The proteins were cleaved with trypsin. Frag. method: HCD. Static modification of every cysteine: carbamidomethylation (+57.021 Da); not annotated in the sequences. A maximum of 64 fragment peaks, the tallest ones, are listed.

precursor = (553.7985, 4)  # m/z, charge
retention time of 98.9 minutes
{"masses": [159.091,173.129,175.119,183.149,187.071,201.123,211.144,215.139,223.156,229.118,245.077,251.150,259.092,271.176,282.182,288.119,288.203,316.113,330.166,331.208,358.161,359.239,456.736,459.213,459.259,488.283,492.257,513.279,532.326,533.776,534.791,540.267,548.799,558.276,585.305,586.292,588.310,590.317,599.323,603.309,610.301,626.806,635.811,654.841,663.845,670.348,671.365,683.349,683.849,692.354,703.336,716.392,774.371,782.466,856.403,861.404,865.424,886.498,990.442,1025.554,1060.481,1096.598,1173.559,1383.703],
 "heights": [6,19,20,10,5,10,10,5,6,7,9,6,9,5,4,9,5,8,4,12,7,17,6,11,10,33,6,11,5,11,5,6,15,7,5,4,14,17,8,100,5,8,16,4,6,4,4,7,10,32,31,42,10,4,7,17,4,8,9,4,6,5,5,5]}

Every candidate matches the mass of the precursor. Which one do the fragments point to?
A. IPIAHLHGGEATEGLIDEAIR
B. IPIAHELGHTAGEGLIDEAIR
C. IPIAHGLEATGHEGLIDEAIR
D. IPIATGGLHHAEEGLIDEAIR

A, that is, IPIAHLHGGEATEGLIDEAIR. The b and y ions that match come to 18 for A, 13 for B, 13 for C and 13 for D.

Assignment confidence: 0.99
Interpreted peaks: y1 at 175.119, y2 at 288.203, y3 at 359.239, y4 at 488.283, y5 at 603.309, y6 at 716.392, y8 at 886.498, b2 at 211.144, b5 at 532.326, b7 at 782.466, b10 at 1025.554, b10++ at 513.279, b11 at 1096.598, b11++ at 548.799, b12++ at 599.323, b13++ at 663.845, b14 at 1383.703, b14++ at 692.354, y2-NH3 at 271.176, b12-H2O++ at 590.317, b13-H2O++ at 654.841, b14-H2O++ at 683.349, a2 at 183.149, internal GE at 187.071, internal ID-CO at 201.123, internal HL-CO at 223.156, internal ID at 229.118, internal DE at 245.077, internal HL at 251.150, internal PIA at 282.182, internal TEG at 288.119, internal DEA at 316.113, internal IDE at 358.161, b14-H2O++ M+1 at 683.849